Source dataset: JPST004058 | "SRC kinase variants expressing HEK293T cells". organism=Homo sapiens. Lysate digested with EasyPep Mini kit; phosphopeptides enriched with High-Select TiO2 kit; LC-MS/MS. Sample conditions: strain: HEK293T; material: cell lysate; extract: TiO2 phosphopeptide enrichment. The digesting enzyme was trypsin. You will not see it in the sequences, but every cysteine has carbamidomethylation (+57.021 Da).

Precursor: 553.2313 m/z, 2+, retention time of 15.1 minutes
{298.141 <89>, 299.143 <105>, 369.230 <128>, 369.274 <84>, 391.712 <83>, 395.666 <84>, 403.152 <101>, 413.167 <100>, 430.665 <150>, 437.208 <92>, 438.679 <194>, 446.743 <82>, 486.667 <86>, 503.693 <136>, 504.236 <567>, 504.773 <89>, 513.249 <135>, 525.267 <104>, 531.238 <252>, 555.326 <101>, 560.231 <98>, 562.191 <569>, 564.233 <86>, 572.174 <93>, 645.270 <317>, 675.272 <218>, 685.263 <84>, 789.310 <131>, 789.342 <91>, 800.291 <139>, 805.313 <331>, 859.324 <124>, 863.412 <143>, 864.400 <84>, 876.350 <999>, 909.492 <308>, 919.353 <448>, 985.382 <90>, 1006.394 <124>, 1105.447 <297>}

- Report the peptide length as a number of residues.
  8 residues long.

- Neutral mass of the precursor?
  The calculation (m/z − 1.00728) × 2 returns 1104.448 Da.

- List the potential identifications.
  VSNCNLY(+79.97)R
Probability correct: 0.99
Also possible: nothing close

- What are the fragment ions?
  531.238: y3, 645.270: y4, 805.313: y5, 403.152: y5^2, 919.353: y6, 1006.394: y7, 503.693: y7^2, 504.236: precursor-98^2, 1105.447: precursor

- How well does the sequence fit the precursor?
  m/z calculated: 553.2284. Resulting error: +5.2 ppm.

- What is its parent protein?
  Endoribonuclease Dicer (DICER1, Q9UPY3), residues 1351 to 1358.

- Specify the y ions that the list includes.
  y3, y4, y5, y6 and y7.

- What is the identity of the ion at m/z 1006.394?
  m/z 1006.394 is labelled y7, which refers to the last 7 residues (SNCNLYR), charge 1+.